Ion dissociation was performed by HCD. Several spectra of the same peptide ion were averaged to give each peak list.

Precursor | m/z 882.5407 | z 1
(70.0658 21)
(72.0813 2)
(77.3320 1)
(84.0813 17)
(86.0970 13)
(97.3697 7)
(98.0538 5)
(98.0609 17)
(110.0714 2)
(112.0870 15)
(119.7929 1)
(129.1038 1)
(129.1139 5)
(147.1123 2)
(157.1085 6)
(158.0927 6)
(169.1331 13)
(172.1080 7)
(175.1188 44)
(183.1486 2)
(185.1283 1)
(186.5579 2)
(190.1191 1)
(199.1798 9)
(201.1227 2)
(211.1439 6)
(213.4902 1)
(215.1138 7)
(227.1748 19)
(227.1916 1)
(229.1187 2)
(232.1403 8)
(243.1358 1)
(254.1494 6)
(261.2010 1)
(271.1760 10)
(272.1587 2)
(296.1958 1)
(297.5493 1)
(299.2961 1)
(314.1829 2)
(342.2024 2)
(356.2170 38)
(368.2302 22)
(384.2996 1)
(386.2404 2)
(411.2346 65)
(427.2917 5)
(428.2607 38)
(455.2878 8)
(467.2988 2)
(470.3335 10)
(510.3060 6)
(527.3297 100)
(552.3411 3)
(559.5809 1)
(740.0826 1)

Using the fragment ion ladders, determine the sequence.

For precursor m/z 882.5407 and charge 1+: neutral mass 881.533 Da.

Beginning at water plus a proton (19.018), read the y ions from the C-terminus:
y1 175.1188: +156.1010 = R
y2 232.1403: +57.0215 = G
y4 428.2607: +196.1204 = a gap that may be P + V (this step gives no order)
y5 527.3297: +99.0690 = V
MH+ minus the last y ion: 355.21 = an unresolved gap

Reading the b ions from the N-terminus, with a proton (1.007) as the start:
b2 227.1748: +226.1675 = tentatively L/I + L/I
b3 356.2170: +129.0422 = E
b4 455.2878: +99.0708 = V
b5 552.3411: +97.0533 = P
Subtracting water and the last b ion from MH+: 312.19 = tentatively R + R

Joining the ladders at b 552.3411 and y 232.1403: 99.07 = V

So far the sequence reads [226.1675]EVPVGR, with masses in place of the unread parts.

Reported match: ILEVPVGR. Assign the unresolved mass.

226.1675 = IL (calculated 226.168)
Total: 881.533 Da calculated, 881.533 Da from the precursor.

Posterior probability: 99%
Peaks accounted for: y1 (175.1188); y2 (232.1403); y4 (428.2607); y5 (527.3297); b2 (227.1748); b3 (356.2170); b4 (455.2878); b5 (552.3411); y1-H2O (157.1085); y4-NH3 (411.2346); y5-NH3 (510.3060); a2 (199.1798); a4 (427.2917); internal EV-CO (201.1227); internal EV (229.1187); internal LE (243.1358); internal PVG (254.1494); internal VPV (296.1958); internal LEV (342.2024); immonium P (70.0658); immonium V (72.0813); immonium L/I (86.0970); immonium R-NH3 (112.0870); immonium R (129.1139)